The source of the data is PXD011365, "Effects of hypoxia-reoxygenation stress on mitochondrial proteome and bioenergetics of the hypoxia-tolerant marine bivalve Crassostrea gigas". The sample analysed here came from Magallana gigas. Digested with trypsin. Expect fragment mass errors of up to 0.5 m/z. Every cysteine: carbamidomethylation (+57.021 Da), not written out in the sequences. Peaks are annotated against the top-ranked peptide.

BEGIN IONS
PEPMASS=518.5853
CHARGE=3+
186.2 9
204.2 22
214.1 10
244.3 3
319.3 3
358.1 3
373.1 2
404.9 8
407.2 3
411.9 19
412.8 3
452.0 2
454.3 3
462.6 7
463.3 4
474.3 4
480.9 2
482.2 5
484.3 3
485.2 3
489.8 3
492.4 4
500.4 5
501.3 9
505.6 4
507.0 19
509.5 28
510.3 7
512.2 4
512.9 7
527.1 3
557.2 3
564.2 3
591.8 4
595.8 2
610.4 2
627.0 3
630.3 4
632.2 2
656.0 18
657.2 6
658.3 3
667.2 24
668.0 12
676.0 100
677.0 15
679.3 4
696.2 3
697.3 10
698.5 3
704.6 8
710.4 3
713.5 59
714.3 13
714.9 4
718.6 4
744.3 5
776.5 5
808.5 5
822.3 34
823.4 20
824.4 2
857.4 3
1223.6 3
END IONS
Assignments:
* 186.2 = y2-H2O
* 204.2 = y2
* 244.3 = b2
* 319.3 = y3
* 482.2 = y4
* 484.3 = b5-NH3
* 501.3 = b5
* 591.8 = y10++
* 610.4 = y5
* 630.3 = b6
* 656.0 = y12++
* 667.2 = b12-H2O++ or b12-NH3++
* 676.0 = b12++
* 679.3 = y6-H2O
* 697.3 = y6
* 698.5 = y6 iso1
* 704.6 = b13++ or y13-H2O++
* 713.5 = y13++
* 744.3 = b7
* 857.4 = b8
Top candidate: KDGAEENLSKYDGK
Match probability: 0.99
Elemental formula: C65H104N18O26; Calculated monoisotopic mass: 1552.7369 Da; Share of listed intensity explained: 49%; Backbone bonds with an ion: 11 of 13; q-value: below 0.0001; Observed mass: 1552.734 Da; Residues whose order the peaks leave open: G3-A4, G13-K14